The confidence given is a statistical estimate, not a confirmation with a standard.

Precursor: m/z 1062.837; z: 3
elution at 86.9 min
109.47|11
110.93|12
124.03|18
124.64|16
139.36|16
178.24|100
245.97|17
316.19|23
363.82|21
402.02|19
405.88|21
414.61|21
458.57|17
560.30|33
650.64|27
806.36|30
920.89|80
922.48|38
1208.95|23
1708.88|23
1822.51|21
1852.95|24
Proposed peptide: [TMT6plex]-K[TMT6plex]DNSTDC[Carbamidomethyl]C[Carbamidomethyl]GDNDPIDVC[Carbamidomethyl]EIGSK[TMT6plex]
Match confidence: 60%
Could also be: something else 40%
Observed mass: 3185.489 Da
Fragment ions:
560.30 → b6^2
806.36 → b10^2
920.89 → b12^2
922.48 → y6

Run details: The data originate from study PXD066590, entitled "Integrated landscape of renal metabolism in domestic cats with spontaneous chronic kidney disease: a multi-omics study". This sample is of Felis catus origin. Sample conditions: material: kidney cortex. Digestion enzyme: trypsin. MS instrument: Orbitrap Fusion Lumos.